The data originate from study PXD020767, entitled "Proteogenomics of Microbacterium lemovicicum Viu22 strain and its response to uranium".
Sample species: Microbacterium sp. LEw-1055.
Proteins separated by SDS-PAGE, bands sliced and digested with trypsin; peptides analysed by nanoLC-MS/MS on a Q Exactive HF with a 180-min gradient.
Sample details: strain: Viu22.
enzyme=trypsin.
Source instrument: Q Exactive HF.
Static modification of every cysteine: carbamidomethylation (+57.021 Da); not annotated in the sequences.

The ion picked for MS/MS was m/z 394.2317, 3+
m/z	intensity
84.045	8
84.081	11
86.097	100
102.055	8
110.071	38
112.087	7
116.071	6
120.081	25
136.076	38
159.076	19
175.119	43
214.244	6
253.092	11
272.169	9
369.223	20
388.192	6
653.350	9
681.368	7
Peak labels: immonium L/I at 86.097 | immonium R-NH3 at 112.087 | y1 at 175.119 | y2 at 272.169 | y3 at 369.223 | b4 at 388.192 | b7-H2O at 681.368
First choice: SSGRPLTLPPR
Estimated confidence: probable, 90%
Molecular formula: C51H89N17O15
Monoisotopic mass: 1179.6724 Da
Matched intensity: 52%
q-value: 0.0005
Observed mass: 1179.673 Da
Residues whose order the peaks leave open: S1-R4, P5-L8